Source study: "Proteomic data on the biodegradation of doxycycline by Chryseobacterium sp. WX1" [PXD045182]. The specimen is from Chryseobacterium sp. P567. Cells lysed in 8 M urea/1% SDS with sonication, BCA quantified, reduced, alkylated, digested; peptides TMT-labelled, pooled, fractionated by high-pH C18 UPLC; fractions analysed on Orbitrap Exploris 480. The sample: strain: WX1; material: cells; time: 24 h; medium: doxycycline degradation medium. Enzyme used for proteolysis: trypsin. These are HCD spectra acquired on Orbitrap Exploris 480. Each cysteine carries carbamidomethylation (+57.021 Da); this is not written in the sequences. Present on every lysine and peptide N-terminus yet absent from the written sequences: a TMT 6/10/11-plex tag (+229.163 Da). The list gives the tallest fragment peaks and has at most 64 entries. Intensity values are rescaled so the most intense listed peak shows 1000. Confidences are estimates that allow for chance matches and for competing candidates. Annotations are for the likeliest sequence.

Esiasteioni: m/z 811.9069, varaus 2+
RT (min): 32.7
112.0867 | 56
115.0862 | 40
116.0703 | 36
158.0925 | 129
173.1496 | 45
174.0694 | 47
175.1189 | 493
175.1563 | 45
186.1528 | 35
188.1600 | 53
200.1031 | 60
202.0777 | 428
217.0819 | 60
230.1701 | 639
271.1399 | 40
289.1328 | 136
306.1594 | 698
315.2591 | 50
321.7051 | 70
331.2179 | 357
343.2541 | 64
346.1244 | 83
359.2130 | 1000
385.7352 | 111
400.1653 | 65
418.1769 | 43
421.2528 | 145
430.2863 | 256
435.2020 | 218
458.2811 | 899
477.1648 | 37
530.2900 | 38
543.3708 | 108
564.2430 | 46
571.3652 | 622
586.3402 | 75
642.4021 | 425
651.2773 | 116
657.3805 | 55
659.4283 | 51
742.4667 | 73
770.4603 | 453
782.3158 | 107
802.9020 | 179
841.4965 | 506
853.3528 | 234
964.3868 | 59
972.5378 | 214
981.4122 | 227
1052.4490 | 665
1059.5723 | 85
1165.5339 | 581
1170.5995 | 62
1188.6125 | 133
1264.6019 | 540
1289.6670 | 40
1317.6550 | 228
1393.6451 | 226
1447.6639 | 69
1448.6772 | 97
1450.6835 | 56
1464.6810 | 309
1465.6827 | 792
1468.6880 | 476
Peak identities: 175.1189: y1+ | 306.1594: y2+ | 435.2020: y3+ | 564.2430: y4+ | 651.2773: y5+ | 782.3158: y6+ | 853.3528: y7+ | 981.4122: y8+ | 1052.4490: y9+ | 1165.5339: y10+ | 1264.6019: y11+ | 359.2130: b1+ | 458.2811: b2+ | 571.3652: b3+ | 642.4021: b4+ | 770.4603: b5+ | 841.4965: b6+ | 972.5378: b7+ | 1059.5723: b8+ | 1188.6125: b9+ | 1317.6550: b10+ | 158.0925: y1-NH3+ | 289.1328: y2-NH3+ | 418.1769: y3-NH3+ | 964.3868: y8-NH3+ | 1170.5995: b9-H2O+ | 331.2179: a1+ | 430.2863: a2+ | 543.3708: a3+ | 742.4667: a5+ | 1289.6670: a10+ | 802.9020: precursor-H2O++ | 200.1031: int. AQ | 217.0819: int. SE | 271.1399: int. AQA | 346.1244: int. SEE | 477.1648: int. MSEE | 112.0867: imm R-NH3 | 230.1701: intact tag
Best candidate: EVIAQAMSEEMR - very high
Share of listed intensity explained: 76%
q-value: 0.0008
Order not fixed by the main ion series: none